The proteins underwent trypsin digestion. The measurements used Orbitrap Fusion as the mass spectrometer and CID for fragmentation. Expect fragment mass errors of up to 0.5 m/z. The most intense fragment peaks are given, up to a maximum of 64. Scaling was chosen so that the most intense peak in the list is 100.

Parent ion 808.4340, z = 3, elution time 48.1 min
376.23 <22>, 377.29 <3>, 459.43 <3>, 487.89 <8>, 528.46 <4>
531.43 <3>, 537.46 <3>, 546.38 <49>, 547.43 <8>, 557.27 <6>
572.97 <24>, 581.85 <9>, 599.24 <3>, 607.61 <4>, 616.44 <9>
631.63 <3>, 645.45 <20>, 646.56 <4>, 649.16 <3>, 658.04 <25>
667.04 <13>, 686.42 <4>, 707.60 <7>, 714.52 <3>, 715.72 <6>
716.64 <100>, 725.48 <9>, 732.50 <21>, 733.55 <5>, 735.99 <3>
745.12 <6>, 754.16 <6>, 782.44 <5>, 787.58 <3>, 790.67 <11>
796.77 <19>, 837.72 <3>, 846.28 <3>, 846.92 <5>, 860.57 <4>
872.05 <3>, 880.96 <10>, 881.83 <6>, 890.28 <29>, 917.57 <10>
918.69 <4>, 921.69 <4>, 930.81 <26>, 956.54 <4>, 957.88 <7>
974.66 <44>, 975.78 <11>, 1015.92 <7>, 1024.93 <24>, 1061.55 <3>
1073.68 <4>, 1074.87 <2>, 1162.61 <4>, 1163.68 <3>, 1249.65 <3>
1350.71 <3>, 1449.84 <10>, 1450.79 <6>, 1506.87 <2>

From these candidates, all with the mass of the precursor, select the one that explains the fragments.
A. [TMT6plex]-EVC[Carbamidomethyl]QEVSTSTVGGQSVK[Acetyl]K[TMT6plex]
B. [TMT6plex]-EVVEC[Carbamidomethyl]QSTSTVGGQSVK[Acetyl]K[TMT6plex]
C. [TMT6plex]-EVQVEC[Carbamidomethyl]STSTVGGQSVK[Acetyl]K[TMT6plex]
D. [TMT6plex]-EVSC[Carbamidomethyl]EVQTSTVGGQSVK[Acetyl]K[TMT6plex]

B = [TMT6plex]-EVVEC[Carbamidomethyl]QSTSTVGGQSVK[Acetyl]K[TMT6plex]. Number of matched b and y ions: 20 for A, 23 for B, 20 for C and 19 for D.

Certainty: 0.99
Assigned peaks: y1 (376.23); y2 (546.38); y3 (645.45); y4 (732.50); y5 (860.57); y6 (917.57); y6(2+) (459.43); y7 (974.66); y8 (1073.68); y8(2+) (537.46); y10(2+) (631.63); y12 (1449.84); b3 (557.27); b4 (686.42); b7 (1061.55); b8 (1162.61); b8(2+) (581.85); b9 (1249.65); b10 (1350.71); b12 (1506.87); b13(2+) (782.44); b15(2+) (890.28); b17(2+) (1024.93); y4-H2O (714.52); b9-H2O(2+) (616.44); b10-H2O(2+) (667.04); b15-H2O(2+) (880.96); b11-H2O(2+) or y12-H2O(2+) (716.64); b11(2+) or y12(2+) (725.48); y1 isotope (377.29); y2 isotope (547.43); y3 isotope (646.56); y4 isotope (733.55); y6 isotope (918.69); y7 isotope (975.78); y8 isotope (1074.87); b8 isotope (1163.68); y12 isotope (1450.79)